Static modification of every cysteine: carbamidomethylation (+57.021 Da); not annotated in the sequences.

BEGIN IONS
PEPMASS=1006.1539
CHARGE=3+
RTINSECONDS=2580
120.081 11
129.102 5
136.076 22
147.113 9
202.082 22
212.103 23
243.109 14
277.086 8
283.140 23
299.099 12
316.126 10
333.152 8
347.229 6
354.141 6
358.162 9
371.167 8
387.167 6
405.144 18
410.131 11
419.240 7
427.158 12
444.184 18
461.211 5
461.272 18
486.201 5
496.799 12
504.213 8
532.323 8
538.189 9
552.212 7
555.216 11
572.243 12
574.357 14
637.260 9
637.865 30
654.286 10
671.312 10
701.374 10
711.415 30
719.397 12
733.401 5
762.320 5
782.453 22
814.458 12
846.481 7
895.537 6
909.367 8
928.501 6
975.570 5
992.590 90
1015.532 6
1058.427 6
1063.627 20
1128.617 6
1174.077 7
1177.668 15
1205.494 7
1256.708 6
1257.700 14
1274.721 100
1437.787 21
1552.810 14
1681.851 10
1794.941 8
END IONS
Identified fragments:
120.08  F immonium
129.10  y1-H2O+
136.08  Y immonium
147.11  y1+
202.08  b2+
212.10  PN internal
243.11  NQ internal
277.09  M[+15.9949]E internal
283.14  PNA internal
299.10  b3-NH3+
316.13  b3+
347.23  y3+
358.16  LED internal
371.17  NQQ internal
405.14  M[+15.9949]EQ internal
419.24  PLAH internal
427.16  b4-NH3+
444.18  b4+
461.27  y4+
496.80  y9++
504.21  QVM[+15.9949]E internal
532.32  y10++
552.21  M[+15.9949]EQF internal
555.22  b5-NH3+
572.24  b5+
574.36  y5+
637.87  y12++
654.29  b6-NH3+
671.31  b6+
711.42  y6+
719.40  y13++
782.45  y7+
895.54  y8+
975.57  y9-NH3+
992.59  y9+
1058.43  b9-NH3+
1063.63  y10+
1177.67  y11+
1205.49  b10-NH3+
1256.71  y12-H2O+
1257.70  y12-NH3+
1274.72  y12+
1437.79  y13+
1552.81  y14+
1681.85  y15+
1794.94  y16+
Ranked matches:
1. SNNQQVM[+15.9949]EQFLEDYPNAPLAHINSIK (secure, 99%)
Modifications: oxidation on M7
Precursor error: +0.1 ppm
Order taken from the database: S1-N2, M7-F10, S24-I25

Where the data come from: organism=Prevotella intermedia ATCC 25611 = DSM 20706. Recorded for this sample: strain: ATCC 25611. Digestion of the proteins employed trypsin. The instrument in this experiment was Orbitrap Fusion Lumos.